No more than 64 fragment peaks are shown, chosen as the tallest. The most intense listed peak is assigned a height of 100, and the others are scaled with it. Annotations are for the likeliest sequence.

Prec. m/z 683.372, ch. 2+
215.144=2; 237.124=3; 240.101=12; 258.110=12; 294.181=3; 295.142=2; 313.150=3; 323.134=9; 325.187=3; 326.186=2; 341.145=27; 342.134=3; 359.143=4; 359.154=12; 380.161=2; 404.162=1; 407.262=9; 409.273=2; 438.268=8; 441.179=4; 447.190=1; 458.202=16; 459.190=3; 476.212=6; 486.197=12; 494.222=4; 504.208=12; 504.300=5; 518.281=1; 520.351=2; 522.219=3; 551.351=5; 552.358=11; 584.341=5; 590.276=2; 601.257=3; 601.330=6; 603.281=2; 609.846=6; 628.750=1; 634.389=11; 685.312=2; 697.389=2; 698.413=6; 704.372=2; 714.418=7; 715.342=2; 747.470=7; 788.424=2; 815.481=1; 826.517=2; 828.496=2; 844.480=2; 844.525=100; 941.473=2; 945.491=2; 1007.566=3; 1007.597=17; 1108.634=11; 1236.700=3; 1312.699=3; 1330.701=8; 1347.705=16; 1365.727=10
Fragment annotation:
m/z 294.181: y2
m/z 407.262: y3
m/z 520.351: y4
m/z 634.389: y5
m/z 747.470: y6
m/z 844.525: y7
m/z 1007.597: y8
m/z 504.300: y8++
m/z 1108.634: y9
m/z 1236.700: y10
m/z 258.110: b2
m/z 359.154: b3
m/z 522.219: b4
m/z 609.846: y10-H2O++
m/z 240.101: b2-H2O
m/z 341.145: b3-H2O
m/z 342.134: b3-NH3
m/z 504.208: b4-H2O
m/z 601.257: b5-H2O
m/z 715.342: b6-NH3
m/z 941.473: b8-H2O
m/z 494.222: a4
m/z 325.187: int. PIN
m/z 438.268: int. PINI
m/z 551.351: int. PINII
Top candidate: EQTYPINIIFK (confidence 99%)
Modified residues: none; Molecular formula: C65H100N14O18; Calculated monoisotopic mass: 1364.7340 Da; Intensity explained: 62%; Measured neutral mass: 1364.729 Da; Residues whose order the peaks leave open: F10-K11

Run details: The sample analysed here came from Akkermansia muciniphila ATCC BAA-835. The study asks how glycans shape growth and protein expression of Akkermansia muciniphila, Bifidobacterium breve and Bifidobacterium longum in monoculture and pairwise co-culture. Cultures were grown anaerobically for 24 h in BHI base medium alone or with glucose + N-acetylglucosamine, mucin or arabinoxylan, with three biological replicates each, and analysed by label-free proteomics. Recorded for this sample: strain: ATCC BAA-835; treatment: monoculture; medium: BHI base medium; material: cell pellet; time: 24 h. The proteins were cleaved with trypsin. The peptides were measured on timsTOF Pro.